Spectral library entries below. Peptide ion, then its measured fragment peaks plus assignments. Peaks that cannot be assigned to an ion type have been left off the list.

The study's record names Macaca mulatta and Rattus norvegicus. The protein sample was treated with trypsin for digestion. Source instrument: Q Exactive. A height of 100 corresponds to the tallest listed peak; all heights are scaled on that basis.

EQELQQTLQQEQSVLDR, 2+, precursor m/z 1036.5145
[175.1187,47.2%] = y1, [240.0969,89.1%] = b2-H2O
[242.1498,10.0%] = int(LQ), [257.1236,6.9%] = int(QQ)
[258.1085,35.5%] = b2, [290.1447,24.5%] = y2
[353.1809,16.1%] = int(QEL-H2O), [369.1396,100.0%] = b3-H2O
[371.1922,10.5%] = int(QEL), [387.1512,34.3%] = b3
[403.2298,48.5%] = y3, [482.2241,35.6%] = b4-H2O
[500.2412,9.7%] = b4, [502.2966,20.9%] = y4
[589.3302,36.9%] = y5, [610.2839,17.7%] = b5-H2O
[628.2961,7.1%] = b5, [717.3862,26.7%] = y6
[738.3451,6.0%] = b6-H2O, [839.3871,10.2%] = b7-H2O
[846.4313,42.2%] = y7, [956.4844,7.0%] = y8-H2O
[957.4625,10.3%] = y8-NH3, [970.4703,6.6%] = b8
[974.4880,64.2%] = y8, [1085.5283,24.6%] = y9-NH3
[1102.5500,61.9%] = y9, [1215.6317,71.0%] = y10
[1299.6528,7.9%] = y11-NH3, [1316.6779,94.4%] = y11
[1427.7208,40.0%] = y12-NH3, [1444.7335,67.4%] = y12
[1555.7728,29.0%] = y13-NH3, [1572.8015,38.9%] = y13
[1685.8951,15.6%] = y14
Assignment confidence: 99%

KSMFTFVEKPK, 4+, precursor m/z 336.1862
[102.0547,2.9%] = Imm-E, [120.0806,100.0%] = Imm-F
[129.1019,38.8%] = y1-H2O, [130.0861,5.8%] = y1-NH3
[147.1121,9.9%] = y1, [216.1334,2.9%] = b2
[226.1534,8.0%] = y2-H2O, [244.1649,27.0%] = y2
[347.1737,5.3%] = b3, [372.2595,8.7%] = y3
[483.2870,2.1%] = y4-H2O, [494.2419,2.4%] = b4
[501.3009,17.6%] = y4, [600.3661,18.3%] = y5
[747.4323,2.2%] = y6
Assignment confidence: 99%

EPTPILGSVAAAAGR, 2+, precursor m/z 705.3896
[175.1185,6.7%] = y1, [199.1058,9.5%] = a2
[226.1183,4.6%] = int(GSV-H2O), [244.1280,5.4%] = int(GSV)
[284.1951,14.3%] = int(ILG), [328.1507,5.7%] = b3
[407.1891,8.4%] = b4-H2O, [409.2431,5.2%] = int(PTPI)
[445.2521,6.2%] = y5, [516.2847,9.5%] = y6
[520.2722,23.3%] = b5-H2O, [615.3538,9.3%] = y7
[702.3843,8.2%] = y8, [759.4064,100.0%] = y9
[872.4906,92.3%] = y10
Assignment confidence: 99%

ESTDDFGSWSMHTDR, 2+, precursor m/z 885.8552
[175.1185,55.3%] = y1, [199.0699,7.4%] = b2-H2O
[300.1191,8.9%] = b3-H2O, [332.1091,25.7%] = int(TDD)
[415.1407,9.3%] = b4-H2O, [528.2515,40.3%] = y4
[530.1716,27.9%] = b5-H2O, [659.2919,16.5%] = y5
[746.3234,46.5%] = y6, [932.4041,45.0%] = y7
[1019.4386,14.4%] = y8, [1058.4385,11.3%] = y9-H2O
[1076.4550,100.0%] = y9, [1223.5236,31.2%] = y10
[1453.5699,10.7%] = y12
Assignment confidence: 99%

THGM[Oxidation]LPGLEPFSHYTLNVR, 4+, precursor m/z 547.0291
[175.1187,66.8%] = y1, [213.0867,43.8%] = b4-H2O++
[239.1125,23.5%] = b2, [296.1346,22.2%] = b3
[443.1698,63.0%] = b4, [486.2570,46.5%] = y8-H2O++
[556.2504,77.2%] = b5, [602.3622,46.2%] = y5
[617.3240,63.7%] = y10++, [672.8398,40.1%] = y11-H2O++
[710.3216,71.6%] = b7, [758.3712,59.5%] = y13-NH3++
[765.4257,100.0%] = y6, [823.4120,21.1%] = b8
[902.4825,40.3%] = y7, [989.5233,47.4%] = y8
Assignment confidence: 99%

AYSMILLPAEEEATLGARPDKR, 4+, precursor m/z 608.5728
[169.0971,12.5%] = int(PA), [175.1183,26.7%] = y1
[191.0841,3.9%] = int(SM-CO), [199.1800,10.1%] = int(IL-CO)
[207.1125,34.3%] = a2, [217.1357,4.0%] = int(MI-CO)
[219.0793,14.3%] = int(SM), [227.1747,5.2%] = int(IL)
[235.1078,11.5%] = b2, [245.1311,3.8%] = int(MI)
[251.1017,19.9%] = int(YS), [298.1389,9.4%] = int(PAE)
[303.2132,100.0%] = y2, [304.1285,9.1%] = b3-H2O
[322.1393,9.1%] = b3, [332.1629,17.7%] = int(SMI)
[400.2322,3.5%] = y7++, [435.1688,4.1%] = b4-H2O
[445.2456,5.2%] = int(SMIL), [453.1800,4.2%] = b4
[542.8127,3.9%] = y10++, [547.2856,12.8%] = y15+++
[548.2551,9.7%] = b5-H2O, [566.2625,5.4%] = b5
[661.3258,3.8%] = b6-H2O, [671.8587,10.2%] = y12++
[727.3721,3.6%] = y13-H2O++, [736.3785,16.0%] = y13++
[771.8912,17.9%] = y14++, [782.4146,13.8%] = y7-NH3
[811.4145,4.5%] = y15-H2O++, [820.4208,59.8%] = y15++
[876.9754,3.7%] = y16++, [933.5080,9.9%] = y17++
Assignment confidence: 99%